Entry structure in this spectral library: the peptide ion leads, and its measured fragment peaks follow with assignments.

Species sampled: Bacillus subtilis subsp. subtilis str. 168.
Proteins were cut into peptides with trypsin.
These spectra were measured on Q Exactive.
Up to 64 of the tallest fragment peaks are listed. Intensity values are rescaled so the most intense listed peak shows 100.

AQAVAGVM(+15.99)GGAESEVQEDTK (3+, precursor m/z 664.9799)
m/z: 101.072 intensity: 5 label: imm. Q
m/z: 102.056 intensity: 16 label: imm. E
m/z: 104.053 intensity: 11 label: imm. M
m/z: 110.072 intensity: 12
m/z: 114.371 intensity: 4
m/z: 120.082 intensity: 11
m/z: 129.066 intensity: 8 label: internal-AG
m/z: 129.102 intensity: 30 label: y1-18
m/z: 130.087 intensity: 5 label: y1-17
m/z: 141.066 intensity: 10
m/z: 143.119 intensity: 5 label: internal-AV-28
m/z: 147.113 intensity: 18 label: y1
m/z: 157.097 intensity: 4 label: internal-GV
m/z: 166.052 intensity: 5
m/z: 171.113 intensity: 12 label: internal-AV
m/z: 183.077 intensity: 39 label: b2-17
m/z: 186.087 intensity: 4 label: internal-GGA
m/z: 189.087 intensity: 12 label: internal-ES-28
m/z: 196.046 intensity: 4
m/z: 199.072 intensity: 11 label: internal-ES-18
m/z: 200.103 intensity: 100 label: b2
m/z: 201.087 intensity: 5 label: internal-AE
m/z: 209.140 intensity: 4
m/z: 210.393 intensity: 16
m/z: 210.419 intensity: 13
m/z: 217.083 intensity: 14 label: internal-ES
m/z: 224.042 intensity: 8
m/z: 228.135 intensity: 18 label: internal-VQ
m/z: 237.136 intensity: 14
m/z: 237.750 intensity: 4
m/z: 248.160 intensity: 38 label: y2
m/z: 268.041 intensity: 4
m/z: 271.141 intensity: 64 label: b3
m/z: 299.173 intensity: 12 label: internal-QAV
m/z: 304.134 intensity: 5 label: internal-GVM(+15.99)
m/z: 342.175 intensity: 5
m/z: 342.216 intensity: 6 label: a4
m/z: 354.232 intensity: 4
m/z: 363.190 intensity: 13 label: y3
m/z: 370.208 intensity: 9 label: b4
m/z: 375.167 intensity: 8 label: internal-AGVM(+15.99)
m/z: 441.243 intensity: 4 label: b5
m/z: 462.168 intensity: 4
m/z: 492.228 intensity: 19 label: y4
m/z: 498.267 intensity: 12 label: b6
m/z: 597.337 intensity: 13 label: b7
m/z: 602.277 intensity: 8 label: y5-18
m/z: 603.267 intensity: 13 label: y5-17
m/z: 620.290 intensity: 25 label: y5
m/z: 645.304 intensity: 5
m/z: 719.359 intensity: 25 label: y6
m/z: 848.403 intensity: 12 label: y7
m/z: 935.428 intensity: 56 label: y8
m/z: 1064.472 intensity: 22 label: y9
m/z: 1135.512 intensity: 9 label: y10
m/z: 1146.102 intensity: 5
m/z: 1249.564 intensity: 26 label: y12
m/z: 1371.204 intensity: 5
m/z: 2034.639 intensity: 5
ID confidence: 0.99

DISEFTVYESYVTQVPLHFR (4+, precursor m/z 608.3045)
m/z: 101.071 intensity: 3 label: imm. Q
m/z: 102.056 intensity: 5 label: imm. E
m/z: 104.053 intensity: 2
m/z: 110.071 intensity: 5 label: imm. H
m/z: 119.050 intensity: 8
m/z: 120.081 intensity: 30 label: imm. F
m/z: 129.102 intensity: 3
m/z: 133.086 intensity: 10
m/z: 136.076 intensity: 94 label: imm. Y
m/z: 141.102 intensity: 5
m/z: 147.113 intensity: 2
m/z: 156.102 intensity: 7
m/z: 157.133 intensity: 7
m/z: 173.129 intensity: 7
m/z: 175.120 intensity: 7 label: y1
m/z: 177.111 intensity: 4
m/z: 183.114 intensity: 8
m/z: 185.165 intensity: 3
m/z: 189.088 intensity: 10 label: internal-SE-28
m/z: 192.069 intensity: 28
m/z: 199.071 intensity: 3 label: internal-SE-18
m/z: 200.140 intensity: 3
m/z: 201.124 intensity: 100 label: a2
m/z: 217.082 intensity: 16 label: internal-SE
m/z: 223.108 intensity: 15 label: internal-SY-28
m/z: 224.041 intensity: 7
m/z: 229.119 intensity: 17 label: b2
m/z: 230.115 intensity: 17 label: internal-TQ
m/z: 231.115 intensity: 4 label: internal-FT-18
m/z: 235.145 intensity: 8 label: internal-VY-28
m/z: 245.186 intensity: 5
m/z: 249.123 intensity: 5 label: internal-FT
m/z: 251.103 intensity: 9 label: internal-SY
m/z: 263.139 intensity: 5 label: internal-VY
m/z: 265.119 intensity: 8 label: internal-YE-28
m/z: 293.113 intensity: 12 label: internal-YE
m/z: 298.141 intensity: 6 label: b3-18
m/z: 311.172 intensity: 7 label: internal-VTQ-18
m/z: 316.150 intensity: 5 label: b3
m/z: 322.187 intensity: 5 label: y2
m/z: 329.181 intensity: 13 label: internal-VTQ
m/z: 360.037 intensity: 2
m/z: 362.134 intensity: 5 label: internal-YES-18
m/z: 364.150 intensity: 4 label: internal-SEF
m/z: 380.147 intensity: 7 label: internal-YES
m/z: 447.188 intensity: 8
m/z: 459.246 intensity: 8 label: y3
m/z: 546.255 intensity: 3
m/z: 572.323 intensity: 6 label: y4
m/z: 669.386 intensity: 78 label: y5
m/z: 768.445 intensity: 19 label: y6
m/z: 896.507 intensity: 5 label: y7
m/z: 997.554 intensity: 30 label: y8
m/z: 1187.279 intensity: 4
m/z: 1347.730 intensity: 3
ID confidence: 0.99